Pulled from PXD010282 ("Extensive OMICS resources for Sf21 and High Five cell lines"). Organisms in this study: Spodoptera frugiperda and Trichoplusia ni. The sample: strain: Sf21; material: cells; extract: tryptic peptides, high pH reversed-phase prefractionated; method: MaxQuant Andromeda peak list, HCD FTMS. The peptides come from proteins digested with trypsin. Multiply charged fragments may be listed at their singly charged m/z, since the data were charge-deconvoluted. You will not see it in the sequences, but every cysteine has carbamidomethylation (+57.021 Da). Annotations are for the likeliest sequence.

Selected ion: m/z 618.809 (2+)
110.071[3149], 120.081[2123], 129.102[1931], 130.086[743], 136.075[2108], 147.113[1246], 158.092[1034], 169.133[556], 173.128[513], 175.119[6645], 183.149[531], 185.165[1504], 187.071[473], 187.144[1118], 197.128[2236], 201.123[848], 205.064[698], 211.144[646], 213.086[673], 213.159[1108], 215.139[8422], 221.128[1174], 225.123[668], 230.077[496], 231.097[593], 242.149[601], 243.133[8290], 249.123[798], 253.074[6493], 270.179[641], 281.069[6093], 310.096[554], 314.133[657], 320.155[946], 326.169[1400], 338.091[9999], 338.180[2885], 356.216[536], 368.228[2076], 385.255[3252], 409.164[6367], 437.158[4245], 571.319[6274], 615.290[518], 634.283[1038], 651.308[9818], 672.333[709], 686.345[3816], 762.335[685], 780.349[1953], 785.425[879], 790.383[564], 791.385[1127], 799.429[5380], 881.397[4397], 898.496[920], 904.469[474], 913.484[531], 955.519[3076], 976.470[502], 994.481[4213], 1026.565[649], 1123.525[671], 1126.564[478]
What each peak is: y1 +R = 175.119 | y2 +Y = 338.180 | y5 +PSE = 651.308 | y6 +E = 780.349 | y7 +T = 881.397 | y8 +L = 994.481 | y9 +E = 1123.525 | b2 +LE = 243.133 | b3 +L = 356.216 | y1-NH3 = 158.092 | y5-NH3 = 634.283 | y6-H2O = 762.335 | y8-H2O = 976.470 | b2-H2O = 225.123 | a2 = 215.139 | internal EPS = 314.133 | Imm-Y = 136.075
Call: LELTEPSEYR
Match probability: 0.99
PTMs: none; Formula: C54H85N13O20; Bonds covered: 7 of 9; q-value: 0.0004; Precursor neutral mass: 1235.603 Da; Residues whose order the peaks leave open: P6-E8